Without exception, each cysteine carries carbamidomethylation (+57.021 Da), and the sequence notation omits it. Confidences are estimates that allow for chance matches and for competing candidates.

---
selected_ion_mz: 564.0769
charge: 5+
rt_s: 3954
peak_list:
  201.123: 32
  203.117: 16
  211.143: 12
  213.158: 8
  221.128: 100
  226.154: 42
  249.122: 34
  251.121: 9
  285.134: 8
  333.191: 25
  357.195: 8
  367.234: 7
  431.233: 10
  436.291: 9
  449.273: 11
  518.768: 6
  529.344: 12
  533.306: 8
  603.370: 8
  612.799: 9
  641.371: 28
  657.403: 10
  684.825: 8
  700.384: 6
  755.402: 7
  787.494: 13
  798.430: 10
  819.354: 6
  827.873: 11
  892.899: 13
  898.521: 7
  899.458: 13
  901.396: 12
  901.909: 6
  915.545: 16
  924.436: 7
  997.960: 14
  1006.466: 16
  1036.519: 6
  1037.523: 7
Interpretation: TVTFMPKPIFGDNGSGMHTHQSIWK
P(correct): 0.90
Modified residues: none
Chemical formula: C127H190N34O35S2
Mass error: -3.3 ppm
Matched intensity: 38%
Bonds covered: 11 of 24
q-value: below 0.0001
Protein's organism: Nitrospira moscoviensis
Order not fixed by the main ion series: T1-V2, T3-K7, P8-I9, G11-N13, G14-S15, G16-M17, H20-Q21, S22-I23, W24-K25
Peak labels: b2 = 201.123, y2 = 333.191, int. MPK = 357.195, b4-18 = 431.233, int. PKPI = 436.291, y8(2+) = 518.768, y4 = 533.306, y10(2+) = 612.799, y12(2+) = 684.825, y6 = 798.430, y15-17(2+) = 819.354, y15(2+) = 827.873, y16-17(2+) = 892.899, y7 = 899.458, y16(2+) = 901.396, y18-17(2+) = 997.960, y18(2+) = 1006.466, y8 = 1036.519, y8 isotope = 1037.523

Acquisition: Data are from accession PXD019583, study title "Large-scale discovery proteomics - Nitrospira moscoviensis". Sample species: Nitrospira moscoviensis. Conditions of this sample: run type: fraction series; strain: M-1; genome: NZ_CP011801.1; material: cells; medium: NOB mineral salts medium with nitrite; setting: membrane bioreactor, steady state; extract: soluble protein fraction, high pH reversed-phase fractionated; fraction: high pH fraction 8. The peptides come from proteins digested with trypsin. Measurements were performed with Q Exactive as the instrument.